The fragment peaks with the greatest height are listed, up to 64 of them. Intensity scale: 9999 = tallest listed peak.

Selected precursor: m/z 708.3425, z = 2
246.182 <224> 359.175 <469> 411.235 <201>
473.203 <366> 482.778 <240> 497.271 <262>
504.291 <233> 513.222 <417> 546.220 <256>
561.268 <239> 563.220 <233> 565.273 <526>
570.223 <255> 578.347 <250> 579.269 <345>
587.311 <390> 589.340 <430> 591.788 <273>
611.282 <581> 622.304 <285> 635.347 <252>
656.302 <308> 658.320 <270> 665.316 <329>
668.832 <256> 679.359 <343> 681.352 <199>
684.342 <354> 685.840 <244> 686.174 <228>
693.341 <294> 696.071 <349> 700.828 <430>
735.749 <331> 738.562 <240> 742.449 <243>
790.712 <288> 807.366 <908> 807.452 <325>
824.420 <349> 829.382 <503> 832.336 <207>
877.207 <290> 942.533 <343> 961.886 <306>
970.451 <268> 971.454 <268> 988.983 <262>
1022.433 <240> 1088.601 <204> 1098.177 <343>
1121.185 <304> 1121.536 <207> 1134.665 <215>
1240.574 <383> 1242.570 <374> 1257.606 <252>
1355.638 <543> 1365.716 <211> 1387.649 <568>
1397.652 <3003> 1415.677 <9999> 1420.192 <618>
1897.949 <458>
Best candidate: ASSIIDELFQDR and a sodium ion in place of a proton (+21.982 Da), position not fixed by the fragments
Confidence in the match: outside chance, 30%
Fragment ions:
565.273: y4
587.311: b6
829.382: y6
1240.574: y10-NH3
1257.606: y10
1415.677: parent

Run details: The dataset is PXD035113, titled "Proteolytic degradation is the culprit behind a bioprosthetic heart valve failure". The specimen is from Homo sapiens. The peptides result from digestion with trypsin. MS instrument: maXis.